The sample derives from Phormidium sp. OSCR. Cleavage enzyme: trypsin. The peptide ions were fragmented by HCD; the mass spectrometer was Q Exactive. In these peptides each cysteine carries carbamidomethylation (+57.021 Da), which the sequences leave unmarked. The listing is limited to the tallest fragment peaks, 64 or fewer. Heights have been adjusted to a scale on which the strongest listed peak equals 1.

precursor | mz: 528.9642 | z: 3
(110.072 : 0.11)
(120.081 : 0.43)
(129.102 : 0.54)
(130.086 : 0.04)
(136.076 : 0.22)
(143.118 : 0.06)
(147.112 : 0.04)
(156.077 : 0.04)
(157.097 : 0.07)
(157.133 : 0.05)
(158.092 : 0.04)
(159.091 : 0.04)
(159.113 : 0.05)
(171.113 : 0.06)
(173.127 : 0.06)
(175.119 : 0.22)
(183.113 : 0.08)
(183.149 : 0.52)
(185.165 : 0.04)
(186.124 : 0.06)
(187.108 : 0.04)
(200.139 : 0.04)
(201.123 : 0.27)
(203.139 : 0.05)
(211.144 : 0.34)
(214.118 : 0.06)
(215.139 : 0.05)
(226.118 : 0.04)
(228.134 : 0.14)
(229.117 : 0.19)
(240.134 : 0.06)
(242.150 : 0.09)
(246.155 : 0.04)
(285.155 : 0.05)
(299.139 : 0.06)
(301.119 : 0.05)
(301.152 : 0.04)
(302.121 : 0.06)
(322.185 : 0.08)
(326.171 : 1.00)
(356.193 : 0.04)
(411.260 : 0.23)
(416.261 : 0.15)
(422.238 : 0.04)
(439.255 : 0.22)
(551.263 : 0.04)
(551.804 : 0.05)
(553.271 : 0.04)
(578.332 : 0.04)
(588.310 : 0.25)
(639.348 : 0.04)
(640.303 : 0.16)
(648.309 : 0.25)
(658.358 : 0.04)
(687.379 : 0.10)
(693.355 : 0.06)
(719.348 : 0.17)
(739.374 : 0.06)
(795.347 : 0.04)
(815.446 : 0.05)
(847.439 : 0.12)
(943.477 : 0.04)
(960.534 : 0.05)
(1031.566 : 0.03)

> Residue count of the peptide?
16 residues.

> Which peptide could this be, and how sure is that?
* GVLNVAAIKAPGFGDR (0.90)

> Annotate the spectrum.
129.102 [a2]; 120.081 [imm. F]; 648.309 [y6]; 175.119 [y1]; 719.348 [y7]; 847.439 [y8]; 242.150 [internal VAA]; 157.097 [b2]; 285.155 [internal NVA]; 960.534 [y9]; 551.804 [y11++]; 658.358 [y13++]; 356.193 [internal NVAA]; 551.263 [y5]; 226.118 [internal APG]; 158.092 [y1-NH3]; 1031.566 [y10]